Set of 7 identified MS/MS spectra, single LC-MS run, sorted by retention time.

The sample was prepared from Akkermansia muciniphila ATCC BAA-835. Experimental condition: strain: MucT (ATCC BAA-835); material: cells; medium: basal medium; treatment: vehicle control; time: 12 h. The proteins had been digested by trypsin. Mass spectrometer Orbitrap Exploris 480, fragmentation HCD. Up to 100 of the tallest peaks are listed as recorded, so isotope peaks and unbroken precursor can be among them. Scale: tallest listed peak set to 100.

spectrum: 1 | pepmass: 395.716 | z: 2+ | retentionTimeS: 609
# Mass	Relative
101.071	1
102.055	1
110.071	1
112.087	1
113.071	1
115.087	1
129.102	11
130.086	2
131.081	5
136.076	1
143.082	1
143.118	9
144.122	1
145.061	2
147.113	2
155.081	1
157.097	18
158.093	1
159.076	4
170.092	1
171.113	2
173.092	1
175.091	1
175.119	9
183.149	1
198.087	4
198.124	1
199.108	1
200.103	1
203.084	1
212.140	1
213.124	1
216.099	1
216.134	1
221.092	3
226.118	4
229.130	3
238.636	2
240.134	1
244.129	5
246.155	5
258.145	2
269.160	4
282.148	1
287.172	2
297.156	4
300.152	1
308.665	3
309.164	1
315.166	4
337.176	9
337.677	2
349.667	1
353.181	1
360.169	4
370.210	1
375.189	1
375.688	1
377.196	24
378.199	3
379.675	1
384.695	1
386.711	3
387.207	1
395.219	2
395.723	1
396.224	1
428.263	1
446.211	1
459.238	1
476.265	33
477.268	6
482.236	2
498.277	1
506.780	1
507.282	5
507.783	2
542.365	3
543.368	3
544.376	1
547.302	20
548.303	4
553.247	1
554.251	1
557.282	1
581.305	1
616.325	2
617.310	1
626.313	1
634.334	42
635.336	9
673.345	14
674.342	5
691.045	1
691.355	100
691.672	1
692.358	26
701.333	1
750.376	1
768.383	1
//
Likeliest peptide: VGSAVMAR
Certainty: confident
Explained peaks:
112.087 → imm(R-NH3)
129.102 → a(2)
131.081 → int SA-CO
143.118 → int AV-CO
144.122 → int AV-CO isotope
145.061 → int GS
157.097 → b(2)
158.093 → y(1)-NH3
159.076 → int SA
171.113 → int AV
175.091 → int MA-CO
175.119 → y(1)
198.087 → int GSA-H2O
203.084 → int MA
216.099 → int GSA
216.134 → a(3)
226.118 → b(3)-H2O
229.130 → y(2)-NH3
238.636 → y(4)++
240.134 → int SAV-H2O
244.129 → b(3)
246.155 → y(2)
258.145 → int SAV
287.172 → a(4)
297.156 → b(4)-H2O
308.665 → y(6)-H2O++
309.164 → y(6)-H2O++ isotope
315.166 → b(4)
337.176 → y(7)-H2O++
337.677 → y(7)-H2O++ isotope
360.169 → y(3)-NH3
377.196 → y(3)
378.199 → y(3) isotope
386.711 → precursor-H2O++
459.238 → y(4)-NH3
476.265 → y(4)
477.268 → y(4) isotope
547.302 → y(5)
548.303 → y(5) isotope
616.325 → y(6)-H2O
617.310 → y(6)-NH3
634.334 → y(6)
635.336 → y(6) isotope
673.345 → y(7)-H2O
674.342 → y(7)-H2O isotope
691.355 → y(7)
692.358 → y(7) isotope

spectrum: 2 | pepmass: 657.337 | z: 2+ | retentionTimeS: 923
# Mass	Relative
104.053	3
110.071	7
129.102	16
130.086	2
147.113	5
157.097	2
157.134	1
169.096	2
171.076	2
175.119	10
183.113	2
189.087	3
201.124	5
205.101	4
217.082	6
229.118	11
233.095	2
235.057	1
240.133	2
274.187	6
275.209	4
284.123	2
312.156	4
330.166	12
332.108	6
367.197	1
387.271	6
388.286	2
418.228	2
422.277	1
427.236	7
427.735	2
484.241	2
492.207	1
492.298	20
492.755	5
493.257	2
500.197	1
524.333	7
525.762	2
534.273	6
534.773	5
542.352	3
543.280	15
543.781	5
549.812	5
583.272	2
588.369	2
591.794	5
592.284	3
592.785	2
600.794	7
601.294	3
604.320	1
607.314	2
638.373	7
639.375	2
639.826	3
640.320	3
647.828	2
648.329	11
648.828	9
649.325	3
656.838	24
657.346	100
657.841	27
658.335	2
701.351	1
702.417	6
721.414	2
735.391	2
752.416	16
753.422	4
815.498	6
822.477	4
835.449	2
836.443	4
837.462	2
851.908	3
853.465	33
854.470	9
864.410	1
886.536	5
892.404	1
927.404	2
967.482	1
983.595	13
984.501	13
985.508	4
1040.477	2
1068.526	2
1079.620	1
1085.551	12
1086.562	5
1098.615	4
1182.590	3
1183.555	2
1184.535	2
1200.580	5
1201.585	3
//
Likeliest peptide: LDTMTNNHLVR
Certainty: confident
Explained peaks:
104.053 → imm(M)
110.071 → imm(H)
175.119 → y(1)
189.087 → int DT-CO
201.124 → a(2)
205.101 → int TM-CO
217.082 → int DT
229.118 → b(2)
233.095 → int TM
274.187 → y(2)
312.156 → b(3)-H2O
330.166 → b(3)
387.271 → y(3)
418.228 → y(7)-H2O++
427.236 → y(7)++
427.735 → y(7)++ isotope
484.241 → y(8)-NH3++
492.755 → y(8)++
493.257 → y(8)++ isotope
524.333 → y(4)
534.273 → y(9)-H2O++
534.773 → y(9)-H2O++ isotope
543.280 → y(9)++
543.781 → y(9)++ isotope
591.794 → y(10)-H2O++
592.284 → y(10)-NH3++
592.785 → y(10)-NH3++ isotope
600.794 → y(10)++
601.294 → y(10)++ isotope
638.373 → y(5)
639.375 → y(5) isotope
648.329 → precursor-H2O++
648.828 → precursor-H2O++ isotope
649.325 → precursor-H2O++ 2nd isotope
735.391 → y(6)-NH3
752.416 → y(6)
753.422 → y(6) isotope
835.449 → y(7)-H2O
836.443 → y(7)-NH3
853.465 → y(7)
854.470 → y(7) isotope
927.404 → b(8)
967.482 → y(8)-NH3
984.501 → y(8)
985.508 → y(8) isotope
1040.477 → b(9)
1068.526 → y(9)-NH3
1085.551 → y(9)
1086.562 → y(9) isotope
1183.555 → y(10)-NH3
1200.580 → y(10)
1201.585 → y(10) isotope

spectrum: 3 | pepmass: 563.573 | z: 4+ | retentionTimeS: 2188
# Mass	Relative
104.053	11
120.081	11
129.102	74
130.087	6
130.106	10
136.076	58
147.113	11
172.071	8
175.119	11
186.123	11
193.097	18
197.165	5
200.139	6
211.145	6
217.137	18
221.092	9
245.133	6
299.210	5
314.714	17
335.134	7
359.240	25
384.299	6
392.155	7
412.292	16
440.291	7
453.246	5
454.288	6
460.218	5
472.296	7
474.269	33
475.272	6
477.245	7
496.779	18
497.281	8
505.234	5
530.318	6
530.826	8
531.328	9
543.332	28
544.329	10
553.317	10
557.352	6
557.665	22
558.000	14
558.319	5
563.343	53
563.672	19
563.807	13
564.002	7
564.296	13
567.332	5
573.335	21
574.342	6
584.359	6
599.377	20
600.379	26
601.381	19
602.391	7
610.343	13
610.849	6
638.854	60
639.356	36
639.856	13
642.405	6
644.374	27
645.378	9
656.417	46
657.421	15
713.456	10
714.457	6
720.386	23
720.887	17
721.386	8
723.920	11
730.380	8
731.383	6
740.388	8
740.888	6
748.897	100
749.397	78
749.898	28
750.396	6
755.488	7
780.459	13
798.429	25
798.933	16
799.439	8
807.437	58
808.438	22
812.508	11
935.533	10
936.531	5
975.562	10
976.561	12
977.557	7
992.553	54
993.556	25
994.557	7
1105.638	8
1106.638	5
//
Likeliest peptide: MIKVAIVGYGNIGKYAVDALR
Certainty: confident
Explained peaks:
104.053 → imm(M)
136.076 → imm(Y)
172.071 → int GN
175.119 → y(1)
186.123 → int GK
193.097 → int GY-CO
217.137 → a(2)
221.092 → int GY
245.133 → b(2)
299.210 → int KVA
335.134 → int YGN
359.240 → y(3)
392.155 → int GYGN
412.292 → int IKVA
454.288 → b(4)-H2O
472.296 → b(4)
474.269 → y(4)
475.272 → y(4) isotope
496.779 → y(9)++
497.281 → y(9)++ isotope
543.332 → b(5)
553.317 → y(10)++
573.335 → y(5)
574.342 → y(5) isotope
610.343 → y(11)++
610.849 → y(11)++ isotope
638.854 → y(12)++
639.356 → y(12)++ isotope
639.856 → y(12)++ 2nd isotope
644.374 → y(6)
645.378 → y(6) isotope
656.417 → b(6)
657.421 → b(6) isotope
720.386 → y(13)++
720.887 → y(13)++ isotope
721.386 → y(13)++ 2nd isotope
740.388 → y(14)-NH3++
740.888 → y(14)-NH3++ isotope
748.897 → y(14)++
749.397 → y(14)++ isotope
749.898 → y(14)++ 2nd isotope
750.396 → y(14)++ 3rd isotope
755.488 → b(7)
798.429 → y(15)++
798.933 → y(15)++ isotope
799.439 → y(15)++ 2nd isotope
807.437 → y(7)
808.438 → y(7) isotope
812.508 → b(8)
935.533 → y(8)
936.531 → y(8) isotope
975.562 → b(9)
976.561 → b(9) isotope
977.557 → b(9) 2nd isotope
992.553 → y(9)
993.556 → y(9) isotope
994.557 → y(9) 2nd isotope
1105.638 → y(10)
1106.638 → y(10) isotope

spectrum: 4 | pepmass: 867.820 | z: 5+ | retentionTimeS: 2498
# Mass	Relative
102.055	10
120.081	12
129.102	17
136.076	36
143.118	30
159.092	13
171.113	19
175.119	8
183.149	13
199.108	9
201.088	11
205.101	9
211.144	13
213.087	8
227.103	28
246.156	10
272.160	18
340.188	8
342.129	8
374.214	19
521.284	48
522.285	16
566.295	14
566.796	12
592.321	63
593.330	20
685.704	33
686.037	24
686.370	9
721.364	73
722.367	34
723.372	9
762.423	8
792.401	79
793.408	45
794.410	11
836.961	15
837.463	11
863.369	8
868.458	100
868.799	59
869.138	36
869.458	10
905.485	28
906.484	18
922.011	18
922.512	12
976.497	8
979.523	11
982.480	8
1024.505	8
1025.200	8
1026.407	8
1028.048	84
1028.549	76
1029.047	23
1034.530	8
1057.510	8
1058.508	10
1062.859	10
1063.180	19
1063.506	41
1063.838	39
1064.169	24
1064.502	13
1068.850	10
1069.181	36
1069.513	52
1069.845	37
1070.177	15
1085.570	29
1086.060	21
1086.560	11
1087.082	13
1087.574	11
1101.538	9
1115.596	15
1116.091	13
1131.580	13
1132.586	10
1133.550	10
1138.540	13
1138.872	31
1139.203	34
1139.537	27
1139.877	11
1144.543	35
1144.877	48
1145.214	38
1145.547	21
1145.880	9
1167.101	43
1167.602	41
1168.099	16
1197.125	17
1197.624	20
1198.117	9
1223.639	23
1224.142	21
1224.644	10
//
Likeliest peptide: QMWKDYEGICPIIHITNAQNQKYWQDPELAEAFQAR
Certainty: probable
Explained peaks:
102.055 → imm(E)
120.081 → imm(F)
136.076 → imm(Y)
159.092 → imm(W)
175.119 → y(1)
246.156 → y(2)
340.188 → int PEL
342.129 → int DPE
374.214 → y(3)
521.284 → y(4)
522.285 → y(4) isotope
566.295 → y(10)++
566.796 → y(10)++ isotope
592.321 → y(5)
721.364 → y(6)
722.367 → y(6) isotope
723.372 → y(6) 2nd isotope
792.401 → y(7)
793.408 → y(7) isotope
794.410 → y(7) 2nd isotope
905.485 → y(8)
906.484 → y(8) isotope
1034.530 → y(9)
1057.510 → b(18)++
1068.850 → b(26)+++
1069.181 → b(26)+++ isotope
1069.513 → b(26)+++ 2nd isotope
1069.845 → b(26)+++ 3rd isotope
1131.580 → y(10)
1132.586 → y(10) isotope
1138.540 → y(19)-NH3++

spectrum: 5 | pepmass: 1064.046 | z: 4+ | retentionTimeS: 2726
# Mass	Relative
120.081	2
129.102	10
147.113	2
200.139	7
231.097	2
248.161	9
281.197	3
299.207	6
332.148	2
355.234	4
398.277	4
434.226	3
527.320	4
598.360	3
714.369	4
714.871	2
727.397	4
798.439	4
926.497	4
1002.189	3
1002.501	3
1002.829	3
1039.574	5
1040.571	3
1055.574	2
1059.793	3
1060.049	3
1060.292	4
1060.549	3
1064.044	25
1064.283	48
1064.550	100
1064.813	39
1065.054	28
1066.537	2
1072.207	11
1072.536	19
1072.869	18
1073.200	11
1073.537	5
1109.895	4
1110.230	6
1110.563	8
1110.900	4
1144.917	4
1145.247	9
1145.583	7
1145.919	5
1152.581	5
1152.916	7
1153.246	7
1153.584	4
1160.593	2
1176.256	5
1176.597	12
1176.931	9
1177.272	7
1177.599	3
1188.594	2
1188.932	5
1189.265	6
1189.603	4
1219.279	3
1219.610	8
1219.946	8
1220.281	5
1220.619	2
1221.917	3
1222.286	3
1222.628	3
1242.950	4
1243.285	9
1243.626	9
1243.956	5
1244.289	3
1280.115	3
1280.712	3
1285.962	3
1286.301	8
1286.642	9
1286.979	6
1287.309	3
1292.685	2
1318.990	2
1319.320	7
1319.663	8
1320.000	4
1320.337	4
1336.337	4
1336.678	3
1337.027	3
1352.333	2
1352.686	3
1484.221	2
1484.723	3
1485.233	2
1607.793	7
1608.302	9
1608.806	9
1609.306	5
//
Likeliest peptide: AKVVEAEAQIPMAMAEAFRNGNLGVLDYARYQNVVADTK
Certainty: probable
Explained peaks:
120.081 → imm(F)
129.102 → y(1)-H2O
147.113 → y(1)
200.139 → b(2)
248.161 → y(2)
281.197 → b(3)-H2O
299.207 → b(3)
398.277 → b(4)
434.226 → y(4)
527.320 → b(5)
598.360 → b(6)
714.369 → y(12)++
714.871 → y(12)++ isotope
727.397 → b(7)
798.439 → b(8)
926.497 → b(9)
1039.574 → b(10)
1040.571 → b(10) isotope
1059.793 → precursor-NH3++++
1060.049 → precursor-NH3++++ isotope
1060.292 → precursor-NH3++++ 2nd isotope
1060.549 → precursor-NH3++++ 3rd isotope
1064.044 → precursor++++
1072.207 → y(29)+++
1072.536 → y(29)+++ isotope
1072.869 → y(29)+++ 2nd isotope
1073.200 → y(29)+++ 3rd isotope
1109.895 → y(30)+++
1110.230 → y(30)+++ isotope
1110.563 → y(30)+++ 2nd isotope
1110.900 → y(30)+++ 3rd isotope
1152.581 → y(31)+++
1152.916 → y(31)+++ isotope
1153.246 → y(31)+++ 2nd isotope
1153.584 → y(31)+++ 3rd isotope
1176.256 → y(32)+++
1176.597 → y(10)-NH3
1177.599 → y(10)-NH3 isotope
1219.279 → y(33)+++
1219.610 → y(33)+++ isotope
1219.946 → y(33)+++ 2nd isotope
1220.281 → y(33)+++ 3rd isotope
1242.950 → y(34)+++
1243.285 → y(34)+++ isotope
1243.626 → y(34)+++ 2nd isotope
1243.956 → y(34)+++ 3rd isotope
1285.962 → y(35)+++
1286.301 → y(35)+++ isotope
1286.642 → y(35)+++ 2nd isotope
1286.979 → y(35)+++ 3rd isotope
1292.685 → y(23)++
1318.990 → y(36)+++
1319.320 → y(36)+++ isotope
1319.663 → y(36)+++ 2nd isotope
1320.000 → y(36)+++ 3rd isotope
1607.793 → y(29)++
1608.302 → y(29)++ isotope
1608.806 → y(29)++ 2nd isotope
1609.306 → y(29)++ 3rd isotope

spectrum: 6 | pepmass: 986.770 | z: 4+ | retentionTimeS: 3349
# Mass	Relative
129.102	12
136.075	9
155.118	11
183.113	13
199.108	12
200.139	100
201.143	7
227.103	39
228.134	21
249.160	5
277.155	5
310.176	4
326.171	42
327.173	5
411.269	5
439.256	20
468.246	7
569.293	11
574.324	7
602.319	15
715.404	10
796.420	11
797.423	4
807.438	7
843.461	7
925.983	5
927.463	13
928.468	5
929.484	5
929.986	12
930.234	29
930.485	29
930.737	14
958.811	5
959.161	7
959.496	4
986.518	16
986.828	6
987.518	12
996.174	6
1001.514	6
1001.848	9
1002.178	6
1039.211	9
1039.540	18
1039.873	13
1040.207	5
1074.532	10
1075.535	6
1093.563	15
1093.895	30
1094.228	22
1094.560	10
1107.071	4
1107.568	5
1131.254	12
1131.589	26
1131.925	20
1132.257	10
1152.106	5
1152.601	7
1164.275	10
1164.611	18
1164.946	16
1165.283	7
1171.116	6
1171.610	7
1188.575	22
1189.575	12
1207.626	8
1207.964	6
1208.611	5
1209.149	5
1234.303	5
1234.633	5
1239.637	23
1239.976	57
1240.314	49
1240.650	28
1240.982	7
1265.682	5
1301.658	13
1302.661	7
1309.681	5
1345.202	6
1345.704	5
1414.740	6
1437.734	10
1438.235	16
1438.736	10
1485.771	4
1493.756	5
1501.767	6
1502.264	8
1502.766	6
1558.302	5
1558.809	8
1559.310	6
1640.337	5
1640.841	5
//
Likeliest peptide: NLPEVLYLQGEAYLKQNELDKALINFMNITGTYK
Certainty: confident
Explained peaks:
129.102 → y(1)-H2O
136.075 → imm(Y)
199.108 → int PE-CO
200.139 → a(2)
201.143 → a(2) isotope
227.103 → int PE
228.134 → b(2)
249.160 → int LY-CO
277.155 → int LY
310.176 → y(2)
326.171 → int PEV
327.173 → int PEV isotope
439.256 → int LPEV
468.246 → y(4)
569.293 → y(5)
602.319 → int PEVLY
715.404 → int PEVLYL
796.420 → y(7)
797.423 → y(7) isotope
807.438 → y(14)++
927.463 → y(8)
928.468 → y(8) isotope
929.986 → y(32)++++
930.234 → y(32)++++ isotope
930.485 → b(16)++
1001.514 → y(26)+++
1001.848 → y(26)+++ isotope
1002.178 → y(26)+++ 2nd isotope
1039.211 → y(27)+++
1039.540 → y(27)+++ isotope
1039.873 → y(27)+++ 2nd isotope
1040.207 → y(27)+++ 3rd isotope
1074.532 → y(9)
1075.535 → y(9) isotope
1093.563 → y(28)+++
1093.895 → y(28)+++ isotope
1094.228 → y(28)+++ 2nd isotope
1094.560 → y(28)+++ 3rd isotope
1107.071 → y(19)++
1107.568 → y(19)++ isotope
1131.254 → y(29)+++
1131.589 → y(29)+++ isotope
1131.925 → y(29)+++ 2nd isotope
1132.257 → y(29)+++ 3rd isotope
1164.275 → y(30)+++
1164.611 → y(30)+++ isotope
1164.946 → y(30)+++ 2nd isotope
1165.283 → y(30)+++ 3rd isotope
1171.116 → y(20)++
1171.610 → y(20)++ isotope
1188.575 → y(10)
1189.575 → y(10) isotope
1239.637 → y(32)+++
1239.976 → y(32)+++ isotope
1240.314 → y(32)+++ 2nd isotope
1240.650 → y(32)+++ 3rd isotope
1301.658 → y(11)
1302.661 → y(11) isotope
1309.681 → b(12)-H2O
1414.740 → y(12)
1437.734 → y(25)++
1438.235 → y(25)++ isotope
1438.736 → y(25)++ 2nd isotope
1485.771 → y(13)
1501.767 → y(26)++
1502.264 → y(26)++ isotope
1502.766 → y(26)++ 2nd isotope
1558.302 → y(27)++
1558.809 → y(27)++ isotope
1559.310 → y(27)++ 2nd isotope

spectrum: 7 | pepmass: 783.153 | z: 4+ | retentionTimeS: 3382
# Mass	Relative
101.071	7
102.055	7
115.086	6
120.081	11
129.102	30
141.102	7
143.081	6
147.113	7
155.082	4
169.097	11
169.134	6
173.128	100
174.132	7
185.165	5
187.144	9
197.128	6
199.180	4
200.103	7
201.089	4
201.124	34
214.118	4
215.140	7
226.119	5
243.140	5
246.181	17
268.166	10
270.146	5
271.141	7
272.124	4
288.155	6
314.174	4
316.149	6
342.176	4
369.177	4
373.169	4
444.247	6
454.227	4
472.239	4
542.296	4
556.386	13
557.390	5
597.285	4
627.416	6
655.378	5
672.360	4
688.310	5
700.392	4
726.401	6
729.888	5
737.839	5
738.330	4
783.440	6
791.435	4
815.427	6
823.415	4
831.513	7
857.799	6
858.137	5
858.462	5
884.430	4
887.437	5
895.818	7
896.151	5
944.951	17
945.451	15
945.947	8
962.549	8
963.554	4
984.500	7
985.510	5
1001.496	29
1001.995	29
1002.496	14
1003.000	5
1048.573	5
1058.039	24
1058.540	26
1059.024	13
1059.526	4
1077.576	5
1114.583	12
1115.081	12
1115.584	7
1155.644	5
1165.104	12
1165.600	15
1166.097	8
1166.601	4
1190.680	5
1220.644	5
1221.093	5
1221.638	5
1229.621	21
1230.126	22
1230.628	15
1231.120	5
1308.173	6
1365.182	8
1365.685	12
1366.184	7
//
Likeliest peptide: TVSLDGVETLILDEADHMLDMGFAPALKK
Certainty: confident
Explained peaks:
102.055 → imm(E)
120.081 → imm(F)
129.102 → y(1)-H2O
141.102 → int AP-CO
147.113 → y(1)
169.097 → int AP
173.128 → a(2)
174.132 → a(2) isotope
187.144 → int TL-CO
197.128 → int TL-H2O
201.089 → int EA
201.124 → b(2)
215.140 → int TL
270.146 → b(3)-H2O
272.124 → int DGV
288.155 → b(3)
316.149 → int SLD
373.169 → int SLDG
556.386 → y(5)
557.390 → y(5) isotope
627.416 → y(6)
672.360 → b(7)
729.888 → y(13)++
831.513 → y(8)
884.430 → b(9)-H2O
887.437 → y(16)++
944.951 → y(17)++
945.451 → y(17)++ isotope
945.947 → y(17)++ 2nd isotope
962.549 → y(9)
963.554 → y(9) isotope
1001.496 → y(18)++
1001.995 → y(18)++ isotope
1002.496 → y(18)++ 2nd isotope
1003.000 → y(18)++ 3rd isotope
1058.039 → y(19)++
1058.540 → y(19)++ isotope
1077.576 → y(10)
1114.583 → y(20)++
1115.081 → y(20)++ isotope
1115.584 → y(20)++ 2nd isotope
1165.104 → y(21)++
1165.600 → y(21)++ isotope
1166.097 → y(21)++ 2nd isotope
1166.601 → y(21)++ 3rd isotope
1190.680 → y(11)
1221.093 → y(22)-NH3++
1229.621 → y(22)++
1230.126 → y(22)++ isotope
1230.628 → y(22)++ 2nd isotope
1231.120 → y(22)++ 3rd isotope
1365.182 → y(25)++
1365.685 → y(25)++ isotope
1366.184 → y(25)++ 2nd isotope